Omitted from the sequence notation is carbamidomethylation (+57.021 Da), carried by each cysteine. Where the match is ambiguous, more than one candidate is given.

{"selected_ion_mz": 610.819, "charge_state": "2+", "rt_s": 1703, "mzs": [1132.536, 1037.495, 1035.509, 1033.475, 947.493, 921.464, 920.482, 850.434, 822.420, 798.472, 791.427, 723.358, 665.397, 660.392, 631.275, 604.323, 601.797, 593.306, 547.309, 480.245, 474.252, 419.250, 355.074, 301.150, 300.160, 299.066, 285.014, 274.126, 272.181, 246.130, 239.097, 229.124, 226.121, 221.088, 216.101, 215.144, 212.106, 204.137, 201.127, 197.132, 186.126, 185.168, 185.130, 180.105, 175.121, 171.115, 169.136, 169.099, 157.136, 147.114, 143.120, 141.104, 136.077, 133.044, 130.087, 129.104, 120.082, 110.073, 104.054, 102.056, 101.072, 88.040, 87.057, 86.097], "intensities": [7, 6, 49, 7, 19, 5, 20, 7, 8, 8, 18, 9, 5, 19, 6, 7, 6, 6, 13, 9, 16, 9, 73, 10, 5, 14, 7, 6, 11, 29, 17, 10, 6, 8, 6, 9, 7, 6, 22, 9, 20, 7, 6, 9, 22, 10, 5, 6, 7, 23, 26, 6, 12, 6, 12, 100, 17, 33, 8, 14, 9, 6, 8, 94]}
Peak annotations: 175.121 = y1 +R; 419.250 = y3 +MI; 547.309 = y4 +Q; 660.392 = y5 +L; 791.427 = y6 +M; 920.482 = y7 +E; 1035.509 = y8 +D; 186.126 = b2 +GK; 301.150 = b3 +D; 169.099 = b2-NH3; 86.097 = imm(L/I); 88.040 = imm(D); 101.072 = imm(Q); 102.056 = imm(E); 104.054 = imm(M)
Leading candidate: GKDEMLQMIR (confidence 0.99)
Modifications: none
Molecular formula: C50H89N15O16S2
Monoisotopic mass: 1219.6053 Da
Backbone bonds with an ion: 7 of 9
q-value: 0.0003
Organism: Homo sapiens
Observed mass: 1219.623 Da
Stretches of unproven order: G1-K2, M8-I9

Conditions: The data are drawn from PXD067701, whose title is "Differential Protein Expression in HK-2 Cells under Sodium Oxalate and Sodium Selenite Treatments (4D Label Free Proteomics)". The sample is from Homo sapiens. Sample details: strain: HK-2; material: cells. Digested with trypsin. Run on Q Exactive, fragmented with HCD.